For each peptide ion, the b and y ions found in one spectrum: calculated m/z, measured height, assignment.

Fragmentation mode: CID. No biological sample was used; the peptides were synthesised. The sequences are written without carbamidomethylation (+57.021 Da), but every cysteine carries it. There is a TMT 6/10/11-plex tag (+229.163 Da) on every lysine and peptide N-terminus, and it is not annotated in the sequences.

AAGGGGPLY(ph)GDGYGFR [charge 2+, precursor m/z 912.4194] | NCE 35
-----
• Mz: 301.21 | h: 5 | ion: b1
• Mz: 322.19 | h: 1 | ion: y2
• Mz: 372.24 | h: 6 | ion: b2
• Mz: 379.21 | h: 3 | ion: y3
• Mz: 429.27 | h: 4 | ion: b3
• Mz: 486.29 | h: 5 | ion: b4
• Mz: 542.27 | h: 3 | ion: y4
• Mz: 543.31 | h: 8 | ion: b5
• Mz: 564.23 | h: 2 | ion: y9²⁺
• Mz: 599.29 | h: 100 | ion: y5
• Mz: 600.33 | h: 32 | ion: b6
• Mz: 697.38 | h: 3 | ion: b7
• Mz: 714.32 | h: 5 | ion: y6
• Mz: 762.32 | h: 1 | ion: y15²⁺
• Mz: 771.34 | h: 8 | ion: y7
• Mz: 810.47 | h: 8 | ion: b8
• Mz: 1014.37 | h: 4 | ion: y8
• Mz: 1053.50 | h: 10 | ion: b9
• Mz: 1110.52 | h: 5 | ion: b10
• Mz: 1127.46 | h: 5 | ion: y9
• Mz: 1224.51 | h: 10 | ion: y10
• Mz: 1225.55 | h: 82 | ion: b11
• Mz: 1281.53 | h: 4 | ion: y11
• Mz: 1282.57 | h: 6 | ion: b12
• Mz: 1338.55 | h: 5 | ion: y12
• Mz: 1395.57 | h: 4 | ion: y13
• Mz: 1445.63 | h: 4 | ion: b13
• Mz: 1452.59 | h: 7 | ion: y14
• Mz: 1502.65 | h: 2 | ion: b14
• Mz: 1523.63 | h: 6 | ion: y15
• Mz: 1649.72 | h: 4 | ion: b15
-----

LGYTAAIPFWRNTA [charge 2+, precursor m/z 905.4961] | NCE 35
-----
• Mz: 343.25 | h: 11 | ion: b1
• Mz: 400.28 | h: 12 | ion: b2
• Mz: 446.23 | h: 1 | ion: y7²⁺
• Mz: 461.25 | h: 3 | ion: y4
• Mz: 563.34 | h: 19 | ion: b3
• Mz: 624.33 | h: 2 | ion: y11²⁺
• Mz: 647.33 | h: 6 | ion: y5
• Mz: 664.39 | h: 22 | ion: b4
• Mz: 734.37 | h: 4 | ion: y13²⁺
• Mz: 735.42 | h: 36 | ion: b5
• Mz: 753.43 | h: 28 | ion: b11²⁺
• Mz: 794.39 | h: 5 | ion: y6
• Mz: 806.46 | h: 100 | ion: b6
• Mz: 810.45 | h: 14 | ion: b12²⁺
• Mz: 860.97 | h: 37 | ion: b13²⁺
• Mz: 891.45 | h: 76 | ion: y7
• Mz: 919.55 | h: 67 | ion: b7
• Mz: 1004.53 | h: 22 | ion: y8
• Mz: 1016.60 | h: 2 | ion: b8
• Mz: 1075.57 | h: 24 | ion: y9
• Mz: 1146.61 | h: 18 | ion: y10
• Mz: 1163.67 | h: 9 | ion: b9
• Mz: 1247.65 | h: 22 | ion: y11
• Mz: 1349.75 | h: 2 | ion: b10
• Mz: 1410.72 | h: 9 | ion: y12
• Mz: 1467.74 | h: 28 | ion: y13
-----

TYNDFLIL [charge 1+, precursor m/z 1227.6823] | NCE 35
-----
• Mz: 494.28 | h: 2 | ion: b2
• Mz: 608.32 | h: 4 | ion: b3
• Mz: 723.35 | h: 46 | ion: b4
• Mz: 870.42 | h: 29 | ion: b5
• Mz: 983.50 | h: 78 | ion: b6
• Mz: 1096.59 | h: 100 | ion: b7
-----

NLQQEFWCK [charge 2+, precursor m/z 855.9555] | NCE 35
-----
• Mz: 344.21 | h: 68 | ion: b1
• Mz: 376.28 | h: 39 | ion: y1
• Mz: 457.30 | h: 54 | ion: b2
• Mz: 536.31 | h: 87 | ion: y2
• Mz: 585.36 | h: 76 | ion: b3
• Mz: 684.35 | h: 2 | ion: y8²⁺
• Mz: 713.41 | h: 48 | ion: b4
• Mz: 722.39 | h: 92 | ion: y3
• Mz: 842.46 | h: 74 | ion: b5
• Mz: 869.45 | h: 100 | ion: y4
• Mz: 989.53 | h: 78 | ion: b6
• Mz: 998.50 | h: 64 | ion: y5
• Mz: 1126.56 | h: 74 | ion: y6
• Mz: 1175.60 | h: 45 | ion: b7
• Mz: 1254.61 | h: 56 | ion: y7
• Mz: 1335.64 | h: 33 | ion: b8
• Mz: 1367.70 | h: 48 | ion: y8
-----

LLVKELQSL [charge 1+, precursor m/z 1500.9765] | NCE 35
-----
• Mz: 456.34 | h: 4 | ion: b2
• Mz: 555.41 | h: 6 | ion: b3
• Mz: 912.66 | h: 34 | ion: b4
• Mz: 946.58 | h: 19 | ion: y6
• Mz: 1041.71 | h: 76 | ion: b5
• Mz: 1045.65 | h: 11 | ion: y7
• Mz: 1154.79 | h: 55 | ion: b6
• Mz: 1158.73 | h: 18 | ion: y8
• Mz: 1282.85 | h: 100 | ion: b7
• Mz: 1369.88 | h: 44 | ion: b8
-----

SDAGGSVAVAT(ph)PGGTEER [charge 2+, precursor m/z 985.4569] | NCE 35
-----
• Mz: 304.16 | h: 2 | ion: y2
• Mz: 432.23 | h: 9 | ion: b2
• Mz: 433.20 | h: 2 | ion: y3
• Mz: 503.27 | h: 2 | ion: b3
• Mz: 534.25 | h: 1 | ion: y4
• Mz: 560.29 | h: 2 | ion: b4
• Mz: 591.27 | h: 4 | ion: y5
• Mz: 617.31 | h: 2 | ion: b5
• Mz: 648.29 | h: 2 | ion: y6
• Mz: 704.34 | h: 3 | ion: b6
• Mz: 745.35 | h: 100 | ion: y7
• Mz: 803.41 | h: 6 | ion: b7
• Mz: 874.45 | h: 9 | ion: b8
• Mz: 926.36 | h: 2 | ion: y8
• Mz: 973.52 | h: 10 | ion: b9
• Mz: 997.40 | h: 1 | ion: y9
• Mz: 1044.55 | h: 7 | ion: b10
• Mz: 1096.47 | h: 2 | ion: y10
• Mz: 1167.50 | h: 3 | ion: y11
• Mz: 1266.57 | h: 2 | ion: y12
• Mz: 1379.64 | h: 2 | ion: b13
• Mz: 1467.65 | h: 1 | ion: y15
• Mz: 1538.68 | h: 5 | ion: y16
• Mz: 1666.75 | h: 1 | ion: b16
• Mz: 1795.79 | h: 1 | ion: b17
-----